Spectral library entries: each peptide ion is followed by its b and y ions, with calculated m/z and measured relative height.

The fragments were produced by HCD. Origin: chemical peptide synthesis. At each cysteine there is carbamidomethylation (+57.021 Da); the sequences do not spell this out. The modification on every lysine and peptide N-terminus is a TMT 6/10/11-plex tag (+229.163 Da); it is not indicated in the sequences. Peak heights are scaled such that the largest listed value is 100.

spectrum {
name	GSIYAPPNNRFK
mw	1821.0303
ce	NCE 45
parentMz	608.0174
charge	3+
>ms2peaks
287.192/19% [b1] | 340.226/1% [y3++]
374.224/70% [b2] | 376.276/35% [y1]
397.248/3% [y4++] | 487.308/100% [b3]
502.796/4% [y6++] | 523.344/30% [y2]
551.322/16% [y7++] | 586.841/4% [y8++]
650.371/98% [b4] | 668.372/3% [y9++]
679.445/2% [y3] | 721.408/47% [b5]
793.488/3% [y4] | 818.461/1% [b6]
907.531/2% [y5] | 1004.584/13% [y6]
1101.637/30% [y7] | 1143.600/1% [b9]
1172.674/9% [y8] | 1335.737/7% [y9]
}

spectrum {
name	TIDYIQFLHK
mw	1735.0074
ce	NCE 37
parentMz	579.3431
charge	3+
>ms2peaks
257.171/52% [y2++] | 313.713/8% [y3++]
331.218/5% [b1] | 376.276/65% [y1]
387.247/5% [y4++] | 444.302/6% [b2]
451.276/2% [y5++] | 513.335/91% [y2]
559.329/79% [b3] | 589.350/1% [y7++]
626.419/30% [y3] | 722.392/100% [b4]
773.487/22% [y4] | 835.476/45% [b5]
901.546/6% [y5] | 963.535/36% [b6]
1014.630/1% [y6] | 1110.603/10% [b7]
1223.687/3% [b8]
}

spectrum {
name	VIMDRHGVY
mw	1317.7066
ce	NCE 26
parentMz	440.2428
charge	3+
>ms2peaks
182.081/30% [y1] | 281.150/2% [y2]
316.169/3% [y5++] | 329.239/6% [b1]
422.749/9% [b5++] | 442.323/6% [b2]
491.279/10% [b6++] | 519.789/100% [b7++]
569.324/58% [b8++] | 688.390/9% [b4]
746.358/5% [y6] | 844.491/2% [b5]
877.398/2% [y7]
}

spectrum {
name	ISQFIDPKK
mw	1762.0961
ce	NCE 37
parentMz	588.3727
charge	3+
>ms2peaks
343.254/8% [b1] | 376.276/7% [y1]
415.797/100% [y3++] | 430.286/2% [b2]
473.310/2% [y4++] | 558.345/6% [b3]
603.387/1% [y6++] | 667.416/1% [y7++]
705.413/5% [b4] | 710.932/5% [y8++]
818.497/3% [b5] | 830.586/6% [y3]
933.524/35% [b6] | 945.613/2% [y4]
}

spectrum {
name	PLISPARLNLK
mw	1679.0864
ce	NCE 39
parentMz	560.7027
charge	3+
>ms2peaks
245.184/2% [y2++] | 302.205/1% [y3++]
327.223/5% [b1] | 376.276/100% [y1]
436.798/6% [y5++] | 440.307/77% [b2]
472.316/3% [y6++] | 482.811/49% [b7++]
489.360/51% [y2] | 520.843/31% [y7++]
539.353/5% [b8++] | 553.391/79% [b3]
564.359/61% [y8++] | 596.374/18% [b9++]
603.403/64% [y3] | 620.901/53% [y9++]
640.423/89% [b4] | 652.916/6% [b10++]
677.443/31% [y10++] | 716.487/44% [y4]
808.513/11% [b6] | 1040.678/7% [y7]
1127.710/11% [y8] | 1240.794/2% [y9]
1353.878/3% [y10]
}